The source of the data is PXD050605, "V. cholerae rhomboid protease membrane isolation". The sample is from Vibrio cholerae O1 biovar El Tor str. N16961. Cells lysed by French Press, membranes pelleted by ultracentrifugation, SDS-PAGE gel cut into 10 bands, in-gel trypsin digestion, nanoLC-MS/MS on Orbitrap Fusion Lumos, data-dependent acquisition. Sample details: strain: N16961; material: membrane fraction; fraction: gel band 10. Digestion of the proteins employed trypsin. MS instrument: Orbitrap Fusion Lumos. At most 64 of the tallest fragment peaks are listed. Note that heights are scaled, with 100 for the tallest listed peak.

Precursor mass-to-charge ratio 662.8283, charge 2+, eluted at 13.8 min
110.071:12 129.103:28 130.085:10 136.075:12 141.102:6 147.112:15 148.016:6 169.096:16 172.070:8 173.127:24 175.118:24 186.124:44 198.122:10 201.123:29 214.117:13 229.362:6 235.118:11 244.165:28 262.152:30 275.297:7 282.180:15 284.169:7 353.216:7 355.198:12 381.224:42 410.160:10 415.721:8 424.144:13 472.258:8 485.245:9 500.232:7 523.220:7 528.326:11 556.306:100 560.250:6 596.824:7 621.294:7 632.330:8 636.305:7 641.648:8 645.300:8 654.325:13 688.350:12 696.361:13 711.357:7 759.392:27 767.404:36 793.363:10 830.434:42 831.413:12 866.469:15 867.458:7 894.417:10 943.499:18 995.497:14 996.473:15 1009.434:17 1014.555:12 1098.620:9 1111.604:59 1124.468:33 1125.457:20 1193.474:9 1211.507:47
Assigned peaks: 381.22 [y3] | 767.40 [y7] | 129.10 [y1-H2O] | 147.11 [y1] | 866.47 [y8] | 995.50 [y9] | 654.33 [precursor-NH3²⁺] | 696.36 [y6] | 110.07 [imm. H] | 130.09 [y1-NH3] | 172.07 [b2] | 284.17 [y2]
Interpretation: GNGTEVASLDPHK
Posterior probability: 0.99
Competing matches: -
Formula: C55H89N17O21; Calculated mass: 1323.6419 Da; Precursor error: +0.1 ppm; Explained intensity: 19%; From protein: Oligopeptide ABC transporter, periplasmic oligopeptide-binding protein (VC_1091, Q9KT14); Residues: 45-57; Protein's organism: Vibrio cholerae; Residues whose order the peaks leave open: G1-N2, G3-T4, S8-D10